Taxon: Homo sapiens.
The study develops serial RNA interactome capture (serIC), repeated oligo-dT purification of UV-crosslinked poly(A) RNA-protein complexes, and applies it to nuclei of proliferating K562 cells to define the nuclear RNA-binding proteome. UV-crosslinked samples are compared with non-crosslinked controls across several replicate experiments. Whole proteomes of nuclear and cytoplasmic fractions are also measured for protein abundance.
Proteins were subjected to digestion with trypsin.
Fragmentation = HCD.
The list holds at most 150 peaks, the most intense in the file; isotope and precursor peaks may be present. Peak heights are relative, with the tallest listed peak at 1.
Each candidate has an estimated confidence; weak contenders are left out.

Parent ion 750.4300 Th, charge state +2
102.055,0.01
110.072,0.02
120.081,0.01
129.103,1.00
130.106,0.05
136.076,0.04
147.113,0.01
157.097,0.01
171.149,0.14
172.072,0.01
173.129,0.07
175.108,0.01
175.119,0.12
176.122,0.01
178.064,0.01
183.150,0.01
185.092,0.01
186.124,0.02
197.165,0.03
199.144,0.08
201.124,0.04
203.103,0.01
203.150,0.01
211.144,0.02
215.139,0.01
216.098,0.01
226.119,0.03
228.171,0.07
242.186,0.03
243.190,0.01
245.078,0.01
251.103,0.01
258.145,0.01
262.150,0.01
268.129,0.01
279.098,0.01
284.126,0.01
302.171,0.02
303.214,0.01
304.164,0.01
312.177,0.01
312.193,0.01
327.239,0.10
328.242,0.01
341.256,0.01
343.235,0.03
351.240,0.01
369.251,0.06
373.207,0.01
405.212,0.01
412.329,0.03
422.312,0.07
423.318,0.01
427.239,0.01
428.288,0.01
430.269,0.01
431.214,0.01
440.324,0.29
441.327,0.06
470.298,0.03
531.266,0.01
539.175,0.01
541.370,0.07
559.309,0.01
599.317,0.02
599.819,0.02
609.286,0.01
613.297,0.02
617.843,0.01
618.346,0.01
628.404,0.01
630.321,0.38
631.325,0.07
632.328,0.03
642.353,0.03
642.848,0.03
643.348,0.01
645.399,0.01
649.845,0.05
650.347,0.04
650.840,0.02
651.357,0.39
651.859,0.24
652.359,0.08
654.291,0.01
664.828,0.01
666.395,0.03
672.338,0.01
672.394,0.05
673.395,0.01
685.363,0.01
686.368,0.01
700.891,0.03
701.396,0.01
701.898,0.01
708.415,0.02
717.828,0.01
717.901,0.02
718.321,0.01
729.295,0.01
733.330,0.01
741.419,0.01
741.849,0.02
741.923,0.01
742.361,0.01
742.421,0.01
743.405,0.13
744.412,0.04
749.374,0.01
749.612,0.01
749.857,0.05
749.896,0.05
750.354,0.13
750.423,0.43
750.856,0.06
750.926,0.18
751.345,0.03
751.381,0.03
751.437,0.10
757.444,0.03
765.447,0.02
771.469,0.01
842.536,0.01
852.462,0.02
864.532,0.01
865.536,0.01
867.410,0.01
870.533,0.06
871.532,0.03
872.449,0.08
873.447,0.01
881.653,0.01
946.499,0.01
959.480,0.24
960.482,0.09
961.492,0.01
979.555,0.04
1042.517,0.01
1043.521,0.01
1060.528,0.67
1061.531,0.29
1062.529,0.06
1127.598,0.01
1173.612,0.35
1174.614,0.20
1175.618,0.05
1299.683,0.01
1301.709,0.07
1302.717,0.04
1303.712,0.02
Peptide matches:
1) VVKITSEIPQTER [90%]
Precursor error: +6.6 ppm; Bond coverage: 11 of 12
Matched peaks: E immonium 102.055, a2 171.149, y1 175.119, y1 iso1 176.122, int. IP-CO 183.150, b2 199.144, int. IP 211.144, int. IT 215.139, int. PQ 226.119, int. VK 228.171, int. KI 242.186, int. KI iso1 243.190, int. ITS 302.171, y2 304.164, b3 327.239, b3 iso1 328.242, int. VKI 341.256, int. KIT 343.235, y3 405.212, a4 412.329, b4-H2O 422.312, b4-H2O iso1 423.318, int. KITS 430.269, int. ITSE 431.214, b4 440.324, b4 iso1 441.327, b5 541.370, y5-NH3 613.297, b6 628.404, y5 630.321, y5 iso1 631.325, y5 iso2 632.328, y11-H2O(2+) 642.353, y11-NH3(2+) 642.848, y11-NH3(2+) iso1 643.348, y11(2+) 651.357, y11(2+) iso1 651.859, y11(2+) iso2 652.359, y12(2+) 700.891, y12(2+) iso1 701.396, y12(2+) iso2 701.898, precursor-H2O(2+) 741.419, precursor-H2O(2+) iso1 741.923, precursor-H2O(2+) iso2 742.421, y6 743.405, y6 iso1 744.412, precursor(2+) 750.423, precursor(2+) iso1 750.926, b7 757.444, a8 842.536, b8 870.533, b8 iso1 871.532, y7 872.449, y7 iso1 873.447, y8 959.480, y8 iso1 960.482, y8 iso2 961.492, y9-H2O 1042.517, y9-H2O iso1 1043.521, y9 1060.528, y9 iso1 1061.531, y9 iso2 1062.529, y10 1173.612, y10 iso1 1174.614, y10 iso2 1175.618, y11 1301.709, y11 iso1 1302.717, y11 iso2 1303.712